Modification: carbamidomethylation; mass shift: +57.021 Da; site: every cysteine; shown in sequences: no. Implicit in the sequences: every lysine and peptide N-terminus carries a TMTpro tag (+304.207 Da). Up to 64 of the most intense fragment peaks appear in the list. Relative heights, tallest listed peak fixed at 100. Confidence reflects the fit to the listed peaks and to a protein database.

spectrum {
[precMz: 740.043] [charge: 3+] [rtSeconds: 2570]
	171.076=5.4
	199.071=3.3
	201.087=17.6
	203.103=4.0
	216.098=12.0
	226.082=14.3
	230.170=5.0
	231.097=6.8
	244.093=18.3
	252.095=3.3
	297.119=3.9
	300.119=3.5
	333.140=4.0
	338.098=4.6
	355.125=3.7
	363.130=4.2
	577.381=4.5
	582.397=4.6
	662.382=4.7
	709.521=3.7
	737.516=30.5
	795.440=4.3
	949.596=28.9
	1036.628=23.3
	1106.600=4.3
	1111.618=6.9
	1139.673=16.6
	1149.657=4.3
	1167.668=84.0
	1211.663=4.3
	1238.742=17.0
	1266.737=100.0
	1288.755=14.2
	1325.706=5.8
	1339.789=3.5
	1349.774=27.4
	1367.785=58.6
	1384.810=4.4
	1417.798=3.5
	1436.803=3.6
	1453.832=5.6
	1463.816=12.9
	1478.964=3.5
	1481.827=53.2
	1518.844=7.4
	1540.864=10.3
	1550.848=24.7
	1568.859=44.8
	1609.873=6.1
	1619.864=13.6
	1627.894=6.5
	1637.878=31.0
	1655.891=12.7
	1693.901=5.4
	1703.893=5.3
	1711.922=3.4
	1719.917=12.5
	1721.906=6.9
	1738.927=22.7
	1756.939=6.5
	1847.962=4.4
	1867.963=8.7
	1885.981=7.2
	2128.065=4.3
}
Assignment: KPDSMVTNSSTENEA [99%]
Modifications: only the fixed ones; Chemical formula: C79[13C]14H154N20[15N]4O35S; Theoretical neutral mass: 2217.1080 Da; Share of listed intensity explained: 81%; Backbone bonds with an ion: 11 of 14; Precursor neutral mass: 2217.107 Da
Peaks accounted for:
| m/z | ion |
|---|---|
| 1266.737 | b6 |
| 1167.668 | b5 |
| 1367.785 | b7 |
| 1481.827 | b8 |
| 1568.859 | b9 |
| 1637.878 | b10-H2O |
| 737.516 | b1 |
| 949.596 | b3 |
| 1349.774 | b7-H2O |
| 1550.848 | b9-H2O |
| 1036.628 | b4 |
| 1738.927 | b11-H2O |
| 244.093 | internal EN |
| 201.087 | y2-H2O |
| 1238.742 | a6 |
| 1139.673 | a5 |
| 226.082 | internal EN-H2O |
| 1463.816 | b8-H2O |
| 1655.891 | b10 |
| 216.098 | internal TN |
| 1540.864 | a9 |
| 1867.963 | b12-H2O |
| 1885.981 | b12 |
| 231.097 | internal TE |
| 1627.894 | a10 |
| 1756.939 | b11 |
| 1453.832 | a8 |
| 1149.657 | b5-H2O |
| 333.140 | y3 |
| 203.103 | internal TE-CO |
| 709.521 | a1 |
| 1339.789 | a7 |
| 300.119 | internal PDS |

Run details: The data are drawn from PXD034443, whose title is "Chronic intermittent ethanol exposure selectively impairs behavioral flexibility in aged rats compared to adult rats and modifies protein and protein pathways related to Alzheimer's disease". Organism of origin: Rattus norvegicus. The digesting enzyme was trypsin. Spectra from Q Exactive HF.